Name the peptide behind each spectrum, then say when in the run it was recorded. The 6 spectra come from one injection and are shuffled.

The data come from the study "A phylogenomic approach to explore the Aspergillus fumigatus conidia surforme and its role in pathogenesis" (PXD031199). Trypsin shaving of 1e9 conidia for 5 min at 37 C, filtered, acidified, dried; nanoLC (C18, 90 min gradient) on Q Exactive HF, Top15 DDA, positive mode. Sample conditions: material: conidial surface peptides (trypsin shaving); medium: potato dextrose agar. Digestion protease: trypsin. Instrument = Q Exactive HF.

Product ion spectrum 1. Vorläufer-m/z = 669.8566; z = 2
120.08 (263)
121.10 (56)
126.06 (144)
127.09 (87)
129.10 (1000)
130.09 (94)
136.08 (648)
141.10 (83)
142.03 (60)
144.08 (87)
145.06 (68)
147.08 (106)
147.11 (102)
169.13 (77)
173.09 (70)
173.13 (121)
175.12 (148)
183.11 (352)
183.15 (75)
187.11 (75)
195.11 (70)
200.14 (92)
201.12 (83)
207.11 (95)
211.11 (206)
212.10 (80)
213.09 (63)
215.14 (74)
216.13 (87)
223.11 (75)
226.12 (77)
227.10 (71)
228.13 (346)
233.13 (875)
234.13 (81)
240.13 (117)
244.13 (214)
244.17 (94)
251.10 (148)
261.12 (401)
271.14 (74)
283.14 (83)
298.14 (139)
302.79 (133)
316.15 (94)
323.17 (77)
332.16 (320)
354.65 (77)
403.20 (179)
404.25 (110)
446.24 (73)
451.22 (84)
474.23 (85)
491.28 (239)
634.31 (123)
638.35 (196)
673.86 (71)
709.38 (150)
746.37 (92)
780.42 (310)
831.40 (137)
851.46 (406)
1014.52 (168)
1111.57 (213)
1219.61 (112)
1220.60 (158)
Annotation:
147.11 → y1 +K
404.25 → y3 +KE
491.28 → y4 +S
638.35 → y5 +F
709.38 → y6 +A
780.42 → y7 +A
851.46 → y8 +A
1014.52 → y9 +Y
1111.57 → y10 +P
228.13 → b2 +LN
129.10 → y1-18
130.09 → y1-17
211.11 → b2-17
831.40 → b8-17
200.14 → a2
332.16 → internal-PYA
403.20 → internal-PYAA
474.23 → internal-PYAAA
120.08 → immonium F
136.08 → immonium Y
Candidate: LNPYAAAFSKEK (confidence 99%)
RT (min): 45.2

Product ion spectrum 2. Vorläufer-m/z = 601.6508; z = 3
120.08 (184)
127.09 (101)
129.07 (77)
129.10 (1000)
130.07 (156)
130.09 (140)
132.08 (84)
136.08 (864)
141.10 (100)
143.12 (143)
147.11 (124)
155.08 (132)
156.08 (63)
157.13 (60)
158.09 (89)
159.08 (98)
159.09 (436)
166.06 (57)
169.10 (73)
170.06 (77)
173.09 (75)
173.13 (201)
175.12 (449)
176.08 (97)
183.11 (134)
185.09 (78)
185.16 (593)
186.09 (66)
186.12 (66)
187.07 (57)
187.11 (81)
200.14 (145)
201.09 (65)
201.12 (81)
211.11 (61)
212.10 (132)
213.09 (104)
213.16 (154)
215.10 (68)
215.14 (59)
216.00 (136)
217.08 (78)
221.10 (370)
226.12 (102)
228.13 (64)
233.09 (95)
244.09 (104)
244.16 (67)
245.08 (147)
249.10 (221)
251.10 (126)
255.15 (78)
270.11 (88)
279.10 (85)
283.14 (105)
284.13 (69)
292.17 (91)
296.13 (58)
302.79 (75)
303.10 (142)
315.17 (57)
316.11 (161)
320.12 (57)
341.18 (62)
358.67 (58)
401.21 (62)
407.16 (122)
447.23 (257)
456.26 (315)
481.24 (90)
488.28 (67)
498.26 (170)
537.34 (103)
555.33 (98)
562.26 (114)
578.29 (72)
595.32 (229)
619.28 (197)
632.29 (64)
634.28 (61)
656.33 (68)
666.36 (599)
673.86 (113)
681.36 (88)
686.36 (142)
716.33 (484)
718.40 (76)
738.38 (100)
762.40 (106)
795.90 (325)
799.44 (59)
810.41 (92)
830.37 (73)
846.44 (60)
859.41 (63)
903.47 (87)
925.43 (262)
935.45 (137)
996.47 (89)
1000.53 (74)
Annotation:
175.12 → y1 +R
401.21 → y3 +PE
498.26 → y4 +P
595.32 → y5 +P
666.36 → y6 +A
935.45 → y9 +GPD
673.86 → y13^2
738.38 → y14^2 +E
795.90 → y15^2 +D
213.16 → b2 +IV
158.09 → y1-17
481.24 → y4-17
578.29 → y5-17
185.16 → a2
270.11 → internal-GPD
284.13 → internal-PDA
292.17 → internal-PPP
316.11 → internal-DEA
Candidate: IVDEALARGPDAPPPER (confidence 99%)
RT (min): 40.5

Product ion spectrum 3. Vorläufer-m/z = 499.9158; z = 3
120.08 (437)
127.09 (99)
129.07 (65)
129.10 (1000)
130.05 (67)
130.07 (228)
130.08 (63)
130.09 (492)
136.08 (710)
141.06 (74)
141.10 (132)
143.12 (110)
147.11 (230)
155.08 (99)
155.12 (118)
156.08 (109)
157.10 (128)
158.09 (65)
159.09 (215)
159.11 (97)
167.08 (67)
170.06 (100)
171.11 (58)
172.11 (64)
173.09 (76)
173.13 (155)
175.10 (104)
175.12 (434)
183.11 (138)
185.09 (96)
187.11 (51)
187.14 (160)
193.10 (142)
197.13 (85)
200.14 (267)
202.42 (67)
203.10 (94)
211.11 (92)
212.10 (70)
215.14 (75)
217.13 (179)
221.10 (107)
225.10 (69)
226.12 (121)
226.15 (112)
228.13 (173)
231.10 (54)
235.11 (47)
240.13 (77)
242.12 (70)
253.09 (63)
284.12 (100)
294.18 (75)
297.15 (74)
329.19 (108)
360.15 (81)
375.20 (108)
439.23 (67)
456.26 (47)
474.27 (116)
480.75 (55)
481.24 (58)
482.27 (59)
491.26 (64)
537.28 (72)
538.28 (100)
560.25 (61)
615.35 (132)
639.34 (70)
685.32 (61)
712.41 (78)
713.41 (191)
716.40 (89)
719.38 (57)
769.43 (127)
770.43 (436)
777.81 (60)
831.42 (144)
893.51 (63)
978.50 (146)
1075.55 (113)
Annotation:
175.12 → y1 +R
375.20 → y3 +AE
474.27 → y4 +V
716.40 → y6 +NK
831.42 → y7 +D
978.50 → y8 +F
1075.55 → y9 +P
538.28 → y9^2
203.10 → b2 +TT
158.09 → y1-17
456.26 → y4-18
480.75 → y8-18^2
481.24 → y8-17^2
185.09 → b2-18
242.12 → b3-18
360.15 → internal-PFD
120.08 → immonium F
136.08 → immonium Y
Candidate: TTGYPFDNKVAER (confidence 99%)
RT (min): 40.1

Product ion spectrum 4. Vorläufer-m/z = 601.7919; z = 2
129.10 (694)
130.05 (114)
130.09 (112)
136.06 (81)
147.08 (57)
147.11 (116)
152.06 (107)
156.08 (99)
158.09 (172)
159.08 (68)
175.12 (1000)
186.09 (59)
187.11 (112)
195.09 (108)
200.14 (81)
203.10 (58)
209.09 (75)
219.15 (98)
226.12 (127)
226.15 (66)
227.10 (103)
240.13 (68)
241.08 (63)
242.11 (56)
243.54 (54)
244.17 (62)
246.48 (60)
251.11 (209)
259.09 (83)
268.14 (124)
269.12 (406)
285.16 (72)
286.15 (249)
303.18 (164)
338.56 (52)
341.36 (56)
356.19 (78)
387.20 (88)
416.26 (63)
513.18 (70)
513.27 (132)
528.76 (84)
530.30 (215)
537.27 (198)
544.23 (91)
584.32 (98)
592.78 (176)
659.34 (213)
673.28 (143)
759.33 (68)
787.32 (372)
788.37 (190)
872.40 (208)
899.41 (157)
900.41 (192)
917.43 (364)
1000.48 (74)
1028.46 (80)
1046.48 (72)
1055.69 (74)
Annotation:
175.12 → y1 +R
303.18 → y2 +Q
416.26 → y3 +L
530.30 → y4 +N
659.34 → y5 +E
917.43 → y7 +EE
537.27 → y8^2 +R
286.15 → b2 +ER
544.23 → b4 +EE
673.28 → b5 +E
787.32 → b6 +N
900.41 → b7 +L
1028.46 → b8 +Q
158.09 → y1-17
513.27 → y4-17
899.41 → y7-18
528.76 → y8-17^2
268.14 → b2-18
269.12 → b2-17
387.20 → a3
872.40 → a7
592.78 → parent-18^2
241.08 → internal-EE-18
259.09 → internal-EE
356.19 → internal-NLQ
Candidate: EREEENLQR (confidence 99%)
RT (min): 22.0

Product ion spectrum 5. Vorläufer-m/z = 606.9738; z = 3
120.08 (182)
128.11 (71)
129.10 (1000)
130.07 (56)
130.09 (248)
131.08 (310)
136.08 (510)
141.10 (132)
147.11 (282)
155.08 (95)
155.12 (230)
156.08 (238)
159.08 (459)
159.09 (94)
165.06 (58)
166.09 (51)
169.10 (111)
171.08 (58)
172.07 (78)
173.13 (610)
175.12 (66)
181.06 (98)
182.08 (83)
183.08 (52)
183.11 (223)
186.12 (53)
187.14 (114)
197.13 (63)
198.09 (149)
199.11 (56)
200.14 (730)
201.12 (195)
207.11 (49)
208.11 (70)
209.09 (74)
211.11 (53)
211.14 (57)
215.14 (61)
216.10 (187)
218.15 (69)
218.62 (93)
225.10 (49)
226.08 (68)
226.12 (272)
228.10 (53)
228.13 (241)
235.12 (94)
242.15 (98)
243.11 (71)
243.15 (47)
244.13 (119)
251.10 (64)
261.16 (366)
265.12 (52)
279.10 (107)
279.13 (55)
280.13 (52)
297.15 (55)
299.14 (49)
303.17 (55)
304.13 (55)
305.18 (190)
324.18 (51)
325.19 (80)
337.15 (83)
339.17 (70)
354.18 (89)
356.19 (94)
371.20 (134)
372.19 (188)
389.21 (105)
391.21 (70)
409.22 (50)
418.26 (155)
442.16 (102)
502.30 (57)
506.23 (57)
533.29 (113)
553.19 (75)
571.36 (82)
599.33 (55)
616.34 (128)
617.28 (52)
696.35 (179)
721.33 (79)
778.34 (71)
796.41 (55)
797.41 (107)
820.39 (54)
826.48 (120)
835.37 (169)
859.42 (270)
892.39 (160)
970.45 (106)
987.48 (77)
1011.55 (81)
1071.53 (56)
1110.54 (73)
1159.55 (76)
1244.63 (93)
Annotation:
147.11 → y1 +K
261.16 → y2 +N
131.08 → y2^2
389.21 → y3 +Q
502.30 → y4 +L
616.34 → y5 +N
826.48 → y7 +PL
159.08 → b2 +TG
216.10 → b3 +G
129.10 → y1-18
130.09 → y1-17
243.15 → y2-18
244.13 → y2-17
371.20 → y3-18
372.19 → y3-17
198.09 → b3-18
172.07 → internal-GGG
325.19 → internal-PLN
356.19 → internal-NLQ
391.21 → internal-FSR
506.23 → internal-FSRD
120.08 → immonium F
Candidate: TGGGSQFSRDPLNLQNK (confidence 99%)
RT (min): 46.2

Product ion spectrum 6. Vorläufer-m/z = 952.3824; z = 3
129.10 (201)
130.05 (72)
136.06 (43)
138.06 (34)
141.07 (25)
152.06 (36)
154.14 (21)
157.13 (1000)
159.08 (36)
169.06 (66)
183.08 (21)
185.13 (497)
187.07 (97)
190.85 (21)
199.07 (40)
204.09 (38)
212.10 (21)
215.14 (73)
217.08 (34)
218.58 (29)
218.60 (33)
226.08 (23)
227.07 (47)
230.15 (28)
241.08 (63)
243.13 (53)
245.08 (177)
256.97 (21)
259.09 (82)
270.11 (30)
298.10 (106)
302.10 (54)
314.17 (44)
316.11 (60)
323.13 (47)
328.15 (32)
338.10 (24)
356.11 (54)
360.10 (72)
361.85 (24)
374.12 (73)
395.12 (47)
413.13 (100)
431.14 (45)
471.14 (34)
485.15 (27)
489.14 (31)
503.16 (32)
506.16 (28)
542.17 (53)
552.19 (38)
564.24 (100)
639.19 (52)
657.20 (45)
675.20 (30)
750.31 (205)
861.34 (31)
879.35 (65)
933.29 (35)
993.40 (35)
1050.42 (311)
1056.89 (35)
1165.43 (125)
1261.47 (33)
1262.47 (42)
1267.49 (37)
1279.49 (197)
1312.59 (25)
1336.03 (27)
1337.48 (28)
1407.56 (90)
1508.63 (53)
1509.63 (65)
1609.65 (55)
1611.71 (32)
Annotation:
564.24 → y4
750.31 → y6 +GE
879.35 → y7 +E
993.40 → y8 +N
1050.42 → y9 +G
1165.43 → y10 +D
1279.49 → y11 +N
1407.56 → y12 +K
1508.63 → y13 +T
1609.65 → y14 +T
1336.03 → y23^2
185.13 → b2 +AL
314.17 → b3 +E
130.05 → y1-18
259.09 → y2-18
861.34 → y7-18
1261.47 → y11-18
1262.47 → y11-17
157.13 → a2
159.08 → internal-EG-28
169.06 → internal-EG-18
187.07 → internal-EG
215.14 → internal-LE-28
217.08 → internal-ED-28
227.07 → internal-ED-18
230.15 → internal-TK
243.13 → internal-LE
245.08 → internal-ED
298.10 → internal-EGE-18
302.10 → internal-GED
316.11 → internal-EGE
356.11 → internal-EDE-18
360.10 → internal-DED
374.12 → internal-EDE
431.14 → internal-EGED
489.14 → internal-EDED
1509.63 → y13 M+1
Candidate: ALEGEDEDEEETTKNDGNEGERMEE (confidence 99%)
RT (min): 29.5